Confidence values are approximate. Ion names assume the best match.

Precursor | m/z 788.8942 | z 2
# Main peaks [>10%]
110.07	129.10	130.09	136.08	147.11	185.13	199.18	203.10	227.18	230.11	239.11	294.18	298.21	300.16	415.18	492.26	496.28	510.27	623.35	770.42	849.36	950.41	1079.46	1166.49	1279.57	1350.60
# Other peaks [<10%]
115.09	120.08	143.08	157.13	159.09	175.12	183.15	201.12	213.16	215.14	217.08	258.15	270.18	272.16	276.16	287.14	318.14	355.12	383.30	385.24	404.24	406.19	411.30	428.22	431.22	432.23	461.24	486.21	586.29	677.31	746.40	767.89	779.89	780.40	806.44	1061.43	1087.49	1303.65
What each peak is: 227.18 -> b2, 298.21 -> b3, 199.18 -> a2, 1166.49 -> y11, 1350.60 -> y13, 950.41 -> y9, 849.36 -> y8, 129.10 -> y1-H2O, 185.13 -> internal IA, 1279.57 -> y12, 130.09 -> y1-NH3, 147.11 -> y1, 1079.46 -> y10, 157.13 -> internal IA-CO, 201.12 -> internal LS, 383.30 -> a4, 779.89 -> precursor-H2O++, 217.08 -> internal SE, 272.16 -> internal ALS, 276.16 -> y2, 461.24 -> y4, 677.31 -> y6, 258.15 -> y2-H2O, 431.22 -> internal LSET, 411.30 -> b4
Candidates:
#1 LIALSETGDESANEK (confidence 0.99)
Modified residues: none
Mass error: +7.0 ppm
Bonds covered: 10 of 14
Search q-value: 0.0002
Measured neutral mass: 1575.774 Da
Residues the ladder does not order: G8-D9, E10-S11, A12-N13

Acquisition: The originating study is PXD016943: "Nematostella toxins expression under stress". Sample organism: Nematostella vectensis. Conditions of this sample: material: whole polyps (3 females pooled); strain: North Carolina population; treatment: control (20 °C, normal conditions). The digesting enzyme was trypsin. Mass spectrometer: Q Exactive. Fragmentation method: HCD.